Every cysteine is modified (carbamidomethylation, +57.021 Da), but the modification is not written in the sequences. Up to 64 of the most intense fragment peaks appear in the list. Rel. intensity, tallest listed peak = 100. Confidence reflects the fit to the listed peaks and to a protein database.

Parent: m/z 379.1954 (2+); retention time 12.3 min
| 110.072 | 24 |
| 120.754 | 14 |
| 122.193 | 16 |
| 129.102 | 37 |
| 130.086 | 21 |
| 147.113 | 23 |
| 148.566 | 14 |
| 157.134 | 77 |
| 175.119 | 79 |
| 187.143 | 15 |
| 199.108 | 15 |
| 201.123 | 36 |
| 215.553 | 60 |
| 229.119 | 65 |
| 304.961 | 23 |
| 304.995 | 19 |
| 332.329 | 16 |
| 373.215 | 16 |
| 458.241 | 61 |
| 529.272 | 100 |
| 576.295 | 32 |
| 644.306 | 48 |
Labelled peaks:
  175.119 y1
  201.123 a2
  229.119 b2
  458.241 y4
  529.272 y5
  644.306 y6
Peptide call: IDAPADR [firm]
Mods: none | Elemental formula: C31H52N10O12 | Calculated mass: 756.3766 Da | Explained intensity: 48% | Cleavages seen: 4 of 6 | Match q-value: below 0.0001 | Protein: Phosphoglucomutase (pgmA, A0A045H9A4) | Protein's organism: Mycobacterium tuberculosis | Observed mass: 756.376 Da | Stretches of unproven order: P4-D6

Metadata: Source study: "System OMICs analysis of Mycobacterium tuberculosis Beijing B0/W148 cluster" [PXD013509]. Sample organism: Mycobacterium tuberculosis. Cells grown statically in Middlebrook 7H9 with OADC, bead-beating lysis, SDS/DTT, 1D SDS-PAGE, in-gel trypsin digestion (fractionated or total load), C18 cleanup; nano-LC C18 with Q Exactive HF, data-dependent top-25 HCD. Recorded for this sample: material: cells; medium: Middlebrook 7H9 with OADC; extract: whole-cell lysate, in-gel trypsin digest. Proteolytic enzyme: trypsin.